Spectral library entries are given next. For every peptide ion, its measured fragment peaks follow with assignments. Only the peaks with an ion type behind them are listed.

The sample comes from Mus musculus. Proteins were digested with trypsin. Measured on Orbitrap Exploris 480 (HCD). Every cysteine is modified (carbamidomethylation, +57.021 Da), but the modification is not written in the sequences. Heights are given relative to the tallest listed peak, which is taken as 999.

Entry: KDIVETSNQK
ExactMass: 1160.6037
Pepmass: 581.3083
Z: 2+
mz: [129.102, 130.086, 147.113, 226.119, 244.129, 577.292, 706.328, 805.399, 1033.516]
intensity: [999, 285, 537, 116, 126, 79, 149, 122, 90]
ann: ["y1-18", "y1-17", "y1", "b2-18", "b2", "y5", "y6", "y7", "y9"]
Confidence in the match: very strong